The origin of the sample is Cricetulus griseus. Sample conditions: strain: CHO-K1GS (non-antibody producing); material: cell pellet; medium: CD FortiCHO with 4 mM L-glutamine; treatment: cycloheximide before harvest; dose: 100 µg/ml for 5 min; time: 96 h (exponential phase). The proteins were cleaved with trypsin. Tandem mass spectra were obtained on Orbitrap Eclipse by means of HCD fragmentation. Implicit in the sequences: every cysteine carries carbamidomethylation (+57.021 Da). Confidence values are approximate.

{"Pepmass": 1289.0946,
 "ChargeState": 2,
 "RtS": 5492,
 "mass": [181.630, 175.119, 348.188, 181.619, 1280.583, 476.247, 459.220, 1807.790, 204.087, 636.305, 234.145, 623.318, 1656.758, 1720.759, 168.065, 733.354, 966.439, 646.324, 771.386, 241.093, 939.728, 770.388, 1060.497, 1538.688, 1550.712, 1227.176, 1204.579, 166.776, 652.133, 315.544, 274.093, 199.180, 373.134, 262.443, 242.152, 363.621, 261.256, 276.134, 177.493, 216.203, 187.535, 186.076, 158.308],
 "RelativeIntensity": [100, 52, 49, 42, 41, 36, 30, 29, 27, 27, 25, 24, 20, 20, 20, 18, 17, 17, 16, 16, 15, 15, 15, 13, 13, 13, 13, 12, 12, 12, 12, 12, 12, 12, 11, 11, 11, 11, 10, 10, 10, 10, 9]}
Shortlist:
- GNSAESIEAIREYEEEFFQNSK (60%)
Observed mass: 2576.175 Da
Peak annotations: 234.15 is y2, 241.09 is b3-H2O, 348.19 is y3, 459.22 is y4-NH3, 476.25 is y4, 623.32 is y5, 770.39 is y6, 1280.58 is precursor-NH3++, 1807.79 is b16